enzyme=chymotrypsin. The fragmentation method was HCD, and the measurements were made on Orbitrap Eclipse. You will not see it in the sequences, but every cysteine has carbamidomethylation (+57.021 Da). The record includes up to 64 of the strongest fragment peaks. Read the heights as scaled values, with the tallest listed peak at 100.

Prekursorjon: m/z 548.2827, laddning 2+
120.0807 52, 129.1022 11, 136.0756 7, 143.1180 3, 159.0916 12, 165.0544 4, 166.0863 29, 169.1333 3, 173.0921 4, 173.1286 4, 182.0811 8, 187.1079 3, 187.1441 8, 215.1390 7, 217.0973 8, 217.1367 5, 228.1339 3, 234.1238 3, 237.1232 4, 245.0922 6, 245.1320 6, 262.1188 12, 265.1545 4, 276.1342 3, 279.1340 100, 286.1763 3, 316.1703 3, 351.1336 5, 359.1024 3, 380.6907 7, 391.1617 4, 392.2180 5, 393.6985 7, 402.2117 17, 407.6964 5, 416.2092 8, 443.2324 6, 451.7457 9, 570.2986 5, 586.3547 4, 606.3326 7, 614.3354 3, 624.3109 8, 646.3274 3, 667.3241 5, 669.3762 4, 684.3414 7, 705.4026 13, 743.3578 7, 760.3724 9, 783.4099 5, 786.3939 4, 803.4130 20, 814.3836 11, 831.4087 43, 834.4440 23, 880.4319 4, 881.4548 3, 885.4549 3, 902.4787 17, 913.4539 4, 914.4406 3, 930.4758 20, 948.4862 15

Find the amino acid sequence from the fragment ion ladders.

The precursor at m/z 548.2827 with charge 2+ has a neutral mass of 1094.551 Da.

The y ions, taken from the C-terminus, build up from water plus a proton (19.018):
y1 166.0863: +147.0685 = F
y2 265.1545: +99.0682 = V
y ion 606.3326: +341.1781 = residues left unassigned
y ion 705.4026: +99.0700 = V
y ion 834.4440: +129.0414 = E
y ion 948.4862: +114.0422 = N
Last y -> MH+ (whole peptide): 147.07 = F

Series: b; read from: N-terminus; start: a proton (1.007):
b2 262.1188: +261.1115 = a gap that fits F + N (order open)
b3 391.1617: +129.0429 = E
b5 646.3274: +255.1657 = a gap that fits R + V (order open)
b6 760.3724: +114.0450 = N
b7 831.4087: +71.0363 = A
b8 930.4758: +99.0671 = V
Mass difference, last b ion to MH+ minus H2O: 147.07 = F

Across the two ladders, b 646.3274 to the complement of y 606.3326: 156.09 = R

The assignment is FNEVRNAVF, and calculation gives its mass as 1094.551 Da.

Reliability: confident
Matched peaks:
120.0807 → imm. F
831.4087 → b7
166.0863 → y1
834.4440 → y7
803.4130 → a7
930.4758 → b8
902.4787 → a8
948.4862 → y8
705.4026 → y6
262.1188 → b2
814.3836 → b7-NH3
760.3724 → b6
416.2092 → b7²⁺
380.6907 → b6²⁺
606.3326 → y5
245.0922 → b2-NH3
407.6964 → b7-NH3²⁺
391.1617 → b3
913.4539 → b8-NH3
265.1545 → y2
234.1238 → a2
646.3274 → b5